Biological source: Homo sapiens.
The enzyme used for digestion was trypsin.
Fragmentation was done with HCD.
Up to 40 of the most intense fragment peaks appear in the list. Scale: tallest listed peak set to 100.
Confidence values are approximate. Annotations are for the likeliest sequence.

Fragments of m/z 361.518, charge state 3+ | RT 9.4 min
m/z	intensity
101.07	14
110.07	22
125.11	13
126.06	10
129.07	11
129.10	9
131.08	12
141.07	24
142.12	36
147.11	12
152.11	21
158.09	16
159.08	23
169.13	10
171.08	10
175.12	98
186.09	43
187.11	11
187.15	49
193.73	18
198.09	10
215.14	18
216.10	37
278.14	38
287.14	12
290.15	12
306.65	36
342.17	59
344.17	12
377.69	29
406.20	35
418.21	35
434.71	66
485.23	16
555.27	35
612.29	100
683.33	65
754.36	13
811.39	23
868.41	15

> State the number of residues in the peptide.
Length: 11 residues.

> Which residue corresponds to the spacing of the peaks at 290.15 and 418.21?
Taking the difference yields 128.06, in agreement with glutamine (Q), residue mass 128.06.

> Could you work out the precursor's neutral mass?
Subtract 1.00728 from the m/z and multiply the result by 3: 1081.532 Da.

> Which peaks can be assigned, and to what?
175.12 y1 +R | 290.15 y2 +D | 418.21 y3 +Q | 555.27 y4 +H | 278.14 y4^2+ | 612.29 y5 +G | 306.65 y5^2+ | 683.33 y6 +A | 342.17 y6^2+ | 754.36 y7 +A | 377.69 y7^2+ | 811.39 y8 +G | 406.20 y8^2+ | 868.41 y9 +G | 434.71 y9^2+ | 485.23 y10^2+ +T | 215.14 b2 +LT | 158.09 y1-NH3 | 187.15 a2 | 129.07 int. GA | 131.08 int. TG-CO | 141.07 int. TG-H2O | 159.08 int. TG | 186.09 int. GGA | 198.09 int. TGG-H2O | 216.10 int. TGG | 287.14 int. TGGA | 101.07 immonium Q | 110.07 immonium H

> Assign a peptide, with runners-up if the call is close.
LTGGAAGHQDR
Confidence: 99%

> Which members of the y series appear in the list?
y1, y2, y3, y4, y5, y6, y7, y8, y9 and y10.

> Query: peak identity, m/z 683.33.
The peak at m/z 683.33 is the ion y6, which here means the last 6 residues (AGHQDR), charge 1+.

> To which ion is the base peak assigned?
m/z 612.29 is labelled y5, which refers to the last 5 residues (GHQDR), charge 1+.